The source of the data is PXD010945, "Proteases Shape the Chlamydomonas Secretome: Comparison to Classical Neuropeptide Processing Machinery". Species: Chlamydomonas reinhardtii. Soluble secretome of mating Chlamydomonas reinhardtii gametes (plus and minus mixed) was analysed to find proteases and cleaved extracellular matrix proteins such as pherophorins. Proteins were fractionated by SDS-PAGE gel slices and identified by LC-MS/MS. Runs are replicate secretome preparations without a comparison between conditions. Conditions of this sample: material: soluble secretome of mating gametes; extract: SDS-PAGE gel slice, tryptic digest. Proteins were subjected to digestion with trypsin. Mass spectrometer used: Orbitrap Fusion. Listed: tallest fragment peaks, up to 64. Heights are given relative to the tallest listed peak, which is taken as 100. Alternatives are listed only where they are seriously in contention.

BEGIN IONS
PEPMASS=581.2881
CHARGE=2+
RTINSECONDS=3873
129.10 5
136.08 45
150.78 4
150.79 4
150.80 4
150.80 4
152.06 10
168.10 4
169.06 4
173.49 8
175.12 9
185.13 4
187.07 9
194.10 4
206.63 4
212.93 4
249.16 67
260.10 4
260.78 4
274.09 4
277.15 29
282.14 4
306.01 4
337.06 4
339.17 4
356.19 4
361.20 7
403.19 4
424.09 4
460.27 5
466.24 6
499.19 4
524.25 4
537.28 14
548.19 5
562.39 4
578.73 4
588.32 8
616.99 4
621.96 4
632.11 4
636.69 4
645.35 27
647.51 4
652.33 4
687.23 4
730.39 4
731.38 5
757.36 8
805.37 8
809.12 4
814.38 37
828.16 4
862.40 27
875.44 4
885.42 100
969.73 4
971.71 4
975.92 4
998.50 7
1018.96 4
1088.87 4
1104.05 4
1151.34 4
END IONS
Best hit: YLAGGYASGFR (very strong, 99%)
Backbone bonds with an ion: 7 of 10; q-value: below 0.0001; Protein's organism: Chlamydomonas reinhardtii; Residues the ladder does not order: G5-Y6, S8-F10
Marked peaks:
y(1)	175.12
y(4)	466.24
y(5)	537.28
y(7)	757.36
y(8)	814.38
y(9)	885.42
y(10)	998.50
b(2)	277.15
y(3)-18	361.20
a(2)	249.16
LA internal	185.13
immonium Y	136.08